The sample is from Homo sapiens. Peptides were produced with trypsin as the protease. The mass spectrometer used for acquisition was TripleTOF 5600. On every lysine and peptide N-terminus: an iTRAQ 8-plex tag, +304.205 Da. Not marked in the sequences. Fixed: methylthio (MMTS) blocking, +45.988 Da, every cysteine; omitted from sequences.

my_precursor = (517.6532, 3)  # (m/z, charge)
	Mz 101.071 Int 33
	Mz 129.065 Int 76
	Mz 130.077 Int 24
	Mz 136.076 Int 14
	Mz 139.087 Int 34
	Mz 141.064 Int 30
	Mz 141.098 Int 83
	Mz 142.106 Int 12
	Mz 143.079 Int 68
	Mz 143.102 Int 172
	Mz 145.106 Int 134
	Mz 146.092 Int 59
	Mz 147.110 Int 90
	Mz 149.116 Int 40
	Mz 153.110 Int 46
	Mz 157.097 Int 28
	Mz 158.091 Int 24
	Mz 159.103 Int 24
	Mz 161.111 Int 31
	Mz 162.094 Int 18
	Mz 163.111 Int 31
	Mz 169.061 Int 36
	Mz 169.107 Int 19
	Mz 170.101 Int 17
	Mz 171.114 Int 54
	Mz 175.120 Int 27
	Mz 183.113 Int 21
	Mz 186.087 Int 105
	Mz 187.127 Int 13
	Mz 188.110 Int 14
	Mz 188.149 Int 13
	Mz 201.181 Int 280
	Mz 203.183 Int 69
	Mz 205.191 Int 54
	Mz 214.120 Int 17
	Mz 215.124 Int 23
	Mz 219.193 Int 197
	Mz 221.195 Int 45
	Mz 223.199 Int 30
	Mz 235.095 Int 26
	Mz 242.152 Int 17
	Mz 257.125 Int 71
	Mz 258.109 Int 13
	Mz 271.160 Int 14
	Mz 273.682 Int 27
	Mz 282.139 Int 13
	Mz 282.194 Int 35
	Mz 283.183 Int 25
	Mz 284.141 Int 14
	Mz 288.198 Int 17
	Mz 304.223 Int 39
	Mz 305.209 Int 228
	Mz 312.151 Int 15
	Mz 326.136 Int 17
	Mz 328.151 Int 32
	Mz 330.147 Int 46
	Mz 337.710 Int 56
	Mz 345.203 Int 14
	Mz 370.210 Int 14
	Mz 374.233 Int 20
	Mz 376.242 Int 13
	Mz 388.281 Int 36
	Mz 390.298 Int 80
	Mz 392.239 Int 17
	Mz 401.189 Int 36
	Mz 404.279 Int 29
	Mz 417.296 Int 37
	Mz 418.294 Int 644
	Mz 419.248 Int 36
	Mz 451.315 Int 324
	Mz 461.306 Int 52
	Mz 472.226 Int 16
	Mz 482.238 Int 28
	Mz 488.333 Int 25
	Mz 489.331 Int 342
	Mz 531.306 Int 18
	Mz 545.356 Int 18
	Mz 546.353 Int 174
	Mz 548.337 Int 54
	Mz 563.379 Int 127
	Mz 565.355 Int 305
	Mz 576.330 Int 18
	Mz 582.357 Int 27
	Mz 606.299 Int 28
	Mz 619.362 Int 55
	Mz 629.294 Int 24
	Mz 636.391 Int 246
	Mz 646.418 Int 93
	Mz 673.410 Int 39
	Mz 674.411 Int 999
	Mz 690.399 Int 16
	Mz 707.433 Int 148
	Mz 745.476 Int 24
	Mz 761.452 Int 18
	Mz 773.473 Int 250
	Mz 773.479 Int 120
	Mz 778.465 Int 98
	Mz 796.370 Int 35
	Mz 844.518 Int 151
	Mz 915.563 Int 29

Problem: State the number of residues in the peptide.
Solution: Its length is 10 residues.

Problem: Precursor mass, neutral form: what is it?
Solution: Subtract 1.00728 from the m/z and multiply the result by 3: 1549.938 Da.

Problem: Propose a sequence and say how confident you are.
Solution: IAGQVAAANK (0.99)

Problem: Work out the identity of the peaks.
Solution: 674.411 b4, 418.294 b1, 489.331 b2, 451.315 y1, 565.355 y2, 636.391 y3, 305.209 intact tag, 546.353 b3, 844.518 b6, 707.433 y4, 773.479 b5, 186.087 GQ internal, 778.465 y5, 646.418 a4, 390.298 a1, 129.065 AG internal, 257.125 AGQ internal, 619.362 y3-NH3, 548.337 y2-NH3, 171.114 VA internal, 101.071 Q immonium, 283.183 y2(2+), 158.091 GQ-CO internal, 690.399 y4-NH3

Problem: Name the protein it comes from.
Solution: Small ribosomal subunit protein eS19 (RPS19, P39019), residues 134 to 143.

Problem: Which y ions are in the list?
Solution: y1, y2, y3, y4 and y5.

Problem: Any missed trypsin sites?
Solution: Count: 0.

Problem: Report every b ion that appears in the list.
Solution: b1, b2, b3, b4, b5 and b6.